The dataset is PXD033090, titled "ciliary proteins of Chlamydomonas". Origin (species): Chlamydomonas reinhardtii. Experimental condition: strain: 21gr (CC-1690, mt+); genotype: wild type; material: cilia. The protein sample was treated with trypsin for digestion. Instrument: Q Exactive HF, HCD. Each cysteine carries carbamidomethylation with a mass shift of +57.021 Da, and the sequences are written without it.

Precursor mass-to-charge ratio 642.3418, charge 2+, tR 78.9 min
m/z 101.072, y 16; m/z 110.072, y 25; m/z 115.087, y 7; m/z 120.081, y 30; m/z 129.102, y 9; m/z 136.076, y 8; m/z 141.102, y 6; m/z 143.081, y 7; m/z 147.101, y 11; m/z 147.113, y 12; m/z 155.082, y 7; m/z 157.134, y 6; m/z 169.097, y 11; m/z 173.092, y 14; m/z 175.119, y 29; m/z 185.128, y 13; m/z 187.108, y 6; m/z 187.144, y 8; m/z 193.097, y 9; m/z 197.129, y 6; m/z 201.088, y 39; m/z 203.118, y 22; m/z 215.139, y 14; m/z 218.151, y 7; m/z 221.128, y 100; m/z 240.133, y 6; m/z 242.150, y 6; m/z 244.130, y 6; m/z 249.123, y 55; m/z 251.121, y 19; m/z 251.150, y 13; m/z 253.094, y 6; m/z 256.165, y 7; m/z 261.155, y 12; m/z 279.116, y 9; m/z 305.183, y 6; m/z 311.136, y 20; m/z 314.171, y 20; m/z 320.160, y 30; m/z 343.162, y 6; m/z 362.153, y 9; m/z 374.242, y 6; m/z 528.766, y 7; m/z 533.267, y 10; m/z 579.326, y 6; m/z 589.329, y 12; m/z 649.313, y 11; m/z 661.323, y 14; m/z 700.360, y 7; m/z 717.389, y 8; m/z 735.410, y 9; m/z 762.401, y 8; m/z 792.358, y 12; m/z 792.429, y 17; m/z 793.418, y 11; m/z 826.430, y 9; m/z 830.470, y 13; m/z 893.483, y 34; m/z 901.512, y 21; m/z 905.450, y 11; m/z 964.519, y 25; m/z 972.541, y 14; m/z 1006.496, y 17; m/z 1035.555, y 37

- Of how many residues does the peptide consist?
  It contains 12 residues.

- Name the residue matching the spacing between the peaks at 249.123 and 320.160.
  The step is 71.037; alanine (A) has residue mass 71.037 and matches it.

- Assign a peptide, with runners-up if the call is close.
  TFAATGGVQYLR
Certainty: high, 99%
Alternative assignments: none

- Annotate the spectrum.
  175.12 (y1); 579.33 (y4); 735.41 (y6); 792.43 (y7); 893.48 (y8); 964.52 (y9); 1035.56 (y10); 249.12 (b2); 320.16 (b3); 221.13 (a2); 244.13 (AAT internal); 101.07 (immonium Q); 120.08 (immonium F); 136.08 (immonium Y)

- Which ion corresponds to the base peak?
  m/z 221.128 is assigned as a2, that is, the first 2 residues (TF), charge 1+, minus CO.